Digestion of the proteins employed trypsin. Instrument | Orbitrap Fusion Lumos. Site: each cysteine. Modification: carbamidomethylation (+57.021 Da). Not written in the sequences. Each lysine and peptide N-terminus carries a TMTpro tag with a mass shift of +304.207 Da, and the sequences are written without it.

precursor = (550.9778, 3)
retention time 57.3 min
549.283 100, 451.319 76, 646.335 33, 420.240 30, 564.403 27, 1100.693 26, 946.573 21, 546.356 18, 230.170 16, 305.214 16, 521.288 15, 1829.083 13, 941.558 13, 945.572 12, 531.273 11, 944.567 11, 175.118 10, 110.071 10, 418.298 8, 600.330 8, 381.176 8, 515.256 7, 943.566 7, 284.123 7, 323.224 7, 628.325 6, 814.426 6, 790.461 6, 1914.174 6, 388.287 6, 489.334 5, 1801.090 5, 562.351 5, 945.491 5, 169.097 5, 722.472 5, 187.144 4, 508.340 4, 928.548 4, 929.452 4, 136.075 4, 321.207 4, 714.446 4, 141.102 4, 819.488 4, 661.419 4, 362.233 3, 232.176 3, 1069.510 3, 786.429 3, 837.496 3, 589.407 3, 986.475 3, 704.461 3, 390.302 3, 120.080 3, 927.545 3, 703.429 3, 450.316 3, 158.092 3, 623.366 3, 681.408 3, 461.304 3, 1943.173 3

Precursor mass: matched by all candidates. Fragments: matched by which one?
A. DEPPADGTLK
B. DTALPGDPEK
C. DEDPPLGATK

Option A.

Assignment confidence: firm
Annotated peaks: 451.319 is y1 | 564.403 is y2 | 722.472 is y4 | 837.496 is y5 | 420.240 is b1 | 549.283 is b2 | 646.335 is b3 | 814.426 is b5 | 929.452 is b6 | 986.475 is b7 | 704.461 is y4-18 | 819.488 is y5-18 | 531.273 is b2-18 | 628.325 is b3-18 | 1069.510 is b8-18 | 521.288 is a2 | 786.429 is a5 | 141.102 is int. PA-28 | 169.097 is int. PA | 284.123 is int. PAD | 381.176 is int. PPAD | 305.214 is intact tag